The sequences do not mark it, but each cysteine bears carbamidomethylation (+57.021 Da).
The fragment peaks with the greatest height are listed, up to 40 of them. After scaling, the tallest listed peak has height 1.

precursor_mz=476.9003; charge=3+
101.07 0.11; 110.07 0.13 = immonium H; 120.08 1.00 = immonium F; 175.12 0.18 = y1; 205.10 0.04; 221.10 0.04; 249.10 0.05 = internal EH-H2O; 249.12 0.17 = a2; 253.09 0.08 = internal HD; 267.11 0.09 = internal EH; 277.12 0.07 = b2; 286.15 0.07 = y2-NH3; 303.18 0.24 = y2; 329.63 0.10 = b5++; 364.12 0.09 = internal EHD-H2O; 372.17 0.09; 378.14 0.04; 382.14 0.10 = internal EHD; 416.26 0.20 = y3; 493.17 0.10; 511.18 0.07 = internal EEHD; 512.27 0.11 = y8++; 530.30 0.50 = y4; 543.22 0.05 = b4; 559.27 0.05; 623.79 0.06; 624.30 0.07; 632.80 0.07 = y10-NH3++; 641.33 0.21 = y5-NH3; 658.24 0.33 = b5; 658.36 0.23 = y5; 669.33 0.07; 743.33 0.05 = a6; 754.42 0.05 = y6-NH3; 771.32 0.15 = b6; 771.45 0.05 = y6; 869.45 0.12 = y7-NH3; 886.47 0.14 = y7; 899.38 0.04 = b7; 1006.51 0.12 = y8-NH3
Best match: FEEHDIQNLQR
How sure: almost certain
Close rivals: none
Calculated monoisotopic mass: 1427.6793 Da | Explained intensity: 88% | Backbone bonds with an ion: 9 of 10 | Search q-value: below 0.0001 | From protein: Structural maintenance of chromosomes protein (SMACR_04013, A0A8S8ZMK8) | Observed mass: 1427.679 Da | Order taken from the database: F1-E2

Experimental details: Derived from Sordaria macrospora. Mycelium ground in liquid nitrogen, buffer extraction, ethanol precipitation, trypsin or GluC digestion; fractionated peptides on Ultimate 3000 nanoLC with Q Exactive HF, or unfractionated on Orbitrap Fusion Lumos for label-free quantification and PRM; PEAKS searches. The sample: strain: R19027 (wild type); genotype: wild type; genome: PRJNA391581; material: mycelium; time: 7 days; medium: BMM liquid medium; method: trypsin digestion, pH 8. The protease here was trypsin.